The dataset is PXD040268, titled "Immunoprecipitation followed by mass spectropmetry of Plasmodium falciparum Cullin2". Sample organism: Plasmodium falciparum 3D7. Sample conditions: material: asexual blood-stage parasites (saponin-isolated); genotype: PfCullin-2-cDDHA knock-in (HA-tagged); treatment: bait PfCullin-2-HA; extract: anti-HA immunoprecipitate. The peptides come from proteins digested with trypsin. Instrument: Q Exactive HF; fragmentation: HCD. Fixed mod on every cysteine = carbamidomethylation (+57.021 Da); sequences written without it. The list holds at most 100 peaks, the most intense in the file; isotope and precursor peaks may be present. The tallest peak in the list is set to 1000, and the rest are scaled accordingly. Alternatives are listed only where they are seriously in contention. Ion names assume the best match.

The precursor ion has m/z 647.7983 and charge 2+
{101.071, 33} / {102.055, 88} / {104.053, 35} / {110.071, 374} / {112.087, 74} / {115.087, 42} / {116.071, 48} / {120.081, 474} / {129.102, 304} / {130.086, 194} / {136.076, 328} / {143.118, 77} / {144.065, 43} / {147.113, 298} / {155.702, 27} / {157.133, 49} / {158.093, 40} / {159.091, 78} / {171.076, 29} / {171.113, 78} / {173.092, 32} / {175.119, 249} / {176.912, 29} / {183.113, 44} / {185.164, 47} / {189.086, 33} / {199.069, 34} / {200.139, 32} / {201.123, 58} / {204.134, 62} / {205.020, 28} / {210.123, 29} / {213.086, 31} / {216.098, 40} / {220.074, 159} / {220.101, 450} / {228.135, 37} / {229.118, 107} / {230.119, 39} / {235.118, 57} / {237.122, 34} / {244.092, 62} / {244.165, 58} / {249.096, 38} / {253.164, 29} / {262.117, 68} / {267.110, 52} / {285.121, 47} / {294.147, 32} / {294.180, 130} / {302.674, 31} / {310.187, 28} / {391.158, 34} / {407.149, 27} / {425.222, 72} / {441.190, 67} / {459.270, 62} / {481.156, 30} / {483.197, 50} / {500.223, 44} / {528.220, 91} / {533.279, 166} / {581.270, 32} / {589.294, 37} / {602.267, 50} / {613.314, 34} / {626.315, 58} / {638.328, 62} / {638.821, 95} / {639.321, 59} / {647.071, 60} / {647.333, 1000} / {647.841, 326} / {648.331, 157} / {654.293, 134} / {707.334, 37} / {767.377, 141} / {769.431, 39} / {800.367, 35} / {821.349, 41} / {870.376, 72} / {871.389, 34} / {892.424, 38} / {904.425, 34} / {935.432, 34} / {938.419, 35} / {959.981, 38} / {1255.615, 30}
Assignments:
- 120.081: immonium F
- 110.071: immonium H
- 129.102: y1-H2O
- 147.113: y1
- 130.086: y1-NH3
- 767.377: y7
- 654.293: y6
- 294.180: y2
- 528.220: b4
- 102.055: immonium E
- 425.222: y3
- 870.376: b8
- 262.117: b2
- 500.223: a4
- 228.135: int. IGG
- 104.053: immonium M
- 904.425: y8
- 391.158: b3
Proposed peptide: FNEHIGGDMFK (prob. 99%)
PTMs: none
Chemical formula: C58H83N15O17S
Explained intensity: 32%
Cleavages seen: 7 of 10
Species: Plasmodium falciparum
Neutral mass: 1293.582 Da